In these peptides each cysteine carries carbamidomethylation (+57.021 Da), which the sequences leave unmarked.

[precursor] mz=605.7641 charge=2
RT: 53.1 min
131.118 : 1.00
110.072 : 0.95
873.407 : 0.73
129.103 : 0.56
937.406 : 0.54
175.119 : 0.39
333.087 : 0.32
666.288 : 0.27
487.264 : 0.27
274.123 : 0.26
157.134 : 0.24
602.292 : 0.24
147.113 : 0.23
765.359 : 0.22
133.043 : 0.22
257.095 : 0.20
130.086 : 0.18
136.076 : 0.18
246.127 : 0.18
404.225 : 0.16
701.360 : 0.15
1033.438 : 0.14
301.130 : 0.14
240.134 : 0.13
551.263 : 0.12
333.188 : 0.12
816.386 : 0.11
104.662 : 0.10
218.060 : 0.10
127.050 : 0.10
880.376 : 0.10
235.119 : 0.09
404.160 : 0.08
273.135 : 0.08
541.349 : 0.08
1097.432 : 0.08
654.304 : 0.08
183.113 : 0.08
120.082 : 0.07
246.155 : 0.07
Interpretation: LCGDVDM(ox)ASAR, 99%
Formula: C46H79N15O19S2; Monoisotopic mass: 1209.5118 Da; Precursor error: +1.5 ppm; Observed mass: 1209.514 Da; Residues whose order the peaks leave open: none
Assignments:
131.118 : 1.00 (?)
110.072 : 0.95 (?)
873.407 : 0.73 (y9-CH4SO+)
129.103 : 0.56 (?)
937.406 : 0.54 (y9+)
175.119 : 0.39 (y1+)
333.087 : 0.32 (int CGD)
666.288 : 0.27 (y6+)
487.264 : 0.27 (y5-CH4SO+)
274.123 : 0.26 (b2+)
157.134 : 0.24 (?)
602.292 : 0.24 (y6-CH4SO+)
147.113 : 0.23 (?)
765.359 : 0.22 (y7+)
133.043 : 0.22 (Imm-C(cam))
257.095 : 0.20 (?)
130.086 : 0.18 (?)
136.076 : 0.18 (?)
246.127 : 0.18 (a2+)
404.225 : 0.16 (y4+)
701.360 : 0.15 (y7-CH4SO+)
1033.438 : 0.14 (y10-CH4SO+)
301.130 : 0.14 (?)
240.134 : 0.13 (?)
551.263 : 0.12 (y5+)
333.188 : 0.12 (y3+)
816.386 : 0.11 (y8-CH4SO+)
104.662 : 0.10 (?)
218.060 : 0.10 (?)
127.050 : 0.10 (?)
880.376 : 0.10 (y8+)
235.119 : 0.09 (?)
404.160 : 0.08 (?)
273.135 : 0.08 (?)
541.349 : 0.08 (?)
1097.432 : 0.08 (y10+)
654.304 : 0.08 (?)
183.113 : 0.08 (?)
120.082 : 0.07 (?)
246.155 : 0.07 (y2+)

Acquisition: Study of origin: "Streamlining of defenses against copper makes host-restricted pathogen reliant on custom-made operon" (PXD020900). The sample originates from Bordetella bronchiseptica. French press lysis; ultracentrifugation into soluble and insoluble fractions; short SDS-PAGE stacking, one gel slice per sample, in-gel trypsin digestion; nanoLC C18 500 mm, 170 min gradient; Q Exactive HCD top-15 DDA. Sample conditions: material: cells; medium: Stainer-Scholte medium. The digest was prepared with trypsin. Recorded on Q Exactive.